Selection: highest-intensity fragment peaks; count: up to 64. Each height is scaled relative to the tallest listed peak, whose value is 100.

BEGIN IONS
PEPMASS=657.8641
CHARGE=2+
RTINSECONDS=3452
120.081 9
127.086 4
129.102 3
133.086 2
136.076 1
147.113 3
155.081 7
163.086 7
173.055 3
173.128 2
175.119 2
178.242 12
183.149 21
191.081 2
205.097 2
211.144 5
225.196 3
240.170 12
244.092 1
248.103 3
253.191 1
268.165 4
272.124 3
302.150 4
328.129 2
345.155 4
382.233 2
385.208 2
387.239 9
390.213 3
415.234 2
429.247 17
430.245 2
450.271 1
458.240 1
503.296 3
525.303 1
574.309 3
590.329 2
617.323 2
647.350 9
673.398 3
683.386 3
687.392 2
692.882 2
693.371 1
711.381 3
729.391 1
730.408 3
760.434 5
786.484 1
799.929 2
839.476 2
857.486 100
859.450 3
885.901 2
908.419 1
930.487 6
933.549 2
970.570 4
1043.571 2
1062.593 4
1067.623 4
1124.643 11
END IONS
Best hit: (+43.01)-FGPIPLGSLGWK
How sure: 90%
Chemical formula: C64H95N15O15; Monoisotopic mass: 1313.7132 Da; Precursor mass error: +0.3 ppm; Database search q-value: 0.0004; Neutral mass: 1313.714 Da; Residues the ladder does not order: G10-W11
Marked peaks: 857.486 y8, 183.149 int(PI-CO), 429.247 y8(2+), 1124.643 y11, 120.081 immonium F, 647.350 y6, 155.081 int(GP), 163.086 a1, 211.144 int(PI), 760.434 y7, 1067.623 y10, 970.570 y9, 268.165 int(GPI), 345.155 b3, 127.086 int(GP-CO), 390.213 y3, 129.102 y1-H2O, 147.113 y1, 248.103 b2, 503.296 y4, 839.476 y8-H2O, 430.245 a4, 191.081 b1, 590.329 y5, 525.303 int(PLGSLG), 458.240 b4

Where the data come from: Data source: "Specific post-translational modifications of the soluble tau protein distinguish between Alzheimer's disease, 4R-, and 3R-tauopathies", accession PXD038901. Taxon: Homo sapiens. Sample conditions: material: post mortem brain cortex. Protease for the digest: trypsin. Measured on Orbitrap Fusion Lumos (HCD).